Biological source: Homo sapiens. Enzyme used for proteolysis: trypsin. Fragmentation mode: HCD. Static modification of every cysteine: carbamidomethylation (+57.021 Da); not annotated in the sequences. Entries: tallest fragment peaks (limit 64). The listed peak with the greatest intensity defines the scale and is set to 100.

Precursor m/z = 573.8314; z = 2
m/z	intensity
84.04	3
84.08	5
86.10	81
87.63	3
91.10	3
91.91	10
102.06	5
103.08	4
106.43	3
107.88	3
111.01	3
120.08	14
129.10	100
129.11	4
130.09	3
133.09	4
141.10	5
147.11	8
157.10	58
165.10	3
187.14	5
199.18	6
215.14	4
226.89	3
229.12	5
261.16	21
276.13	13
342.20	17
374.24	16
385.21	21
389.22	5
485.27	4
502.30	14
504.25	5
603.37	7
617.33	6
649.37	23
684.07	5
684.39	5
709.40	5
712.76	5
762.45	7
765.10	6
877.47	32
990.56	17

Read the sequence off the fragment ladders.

Precursor m/z 573.8314 at 2+ works out to 1145.648 Da neutral mass.

y-ion ladder, read starting at the C-terminus, from H2O plus a proton (19.018):
y1 147.11: +128.09 = K
y2 261.16: +114.05 = N
y3 374.24: +113.08 = L/I
y4 502.30: +128.06 = Q
y5 649.37: +147.07 = F
y6 762.45: +113.08 = L/I
y7 877.47: +115.02 = D
y8 990.56: +113.09 = L/I
Last y ion to MH+: 156.10 = a gap (could be R, or G + V, in either order)

b ladder from the N-terminus, baseline proton = 1.007:
b? 157.10: +156.09 = a gap (could be R, or G + V, in either order)
b? 385.21: +228.11 = a gap (could be D + L/I, or E + V, or M + P, in either order)

From these steps alone: [gap 156.09]LDLFQLNK. L = Leu or Ile.

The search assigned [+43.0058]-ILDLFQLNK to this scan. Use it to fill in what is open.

[+43.0058]-I accounts for the 156.09 gap (calc. 156.090).
Its calculated mass is 1145.644 Da, and the precursor gives 1145.648.

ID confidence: 99%
Matched peaks:
- a1, 129.10
- immonium L/I, 86.10
- b1, 157.10
- y7, 877.47
- y5, 649.37
- y2, 261.16
- b3, 385.21
- y8, 990.56
- int LDL, 342.20
- y3, 374.24
- immonium F, 120.08
- y4, 502.30
- int FQ, 276.13
- y1, 147.11
- y6, 762.45
- immonium K-NH3, 84.08
- int DLFQ, 504.25
- int LFQ, 389.22
- int LD, 229.12
- y4-NH3, 485.27
- y1-NH3, 130.09
- immonium Q-NH3, 84.04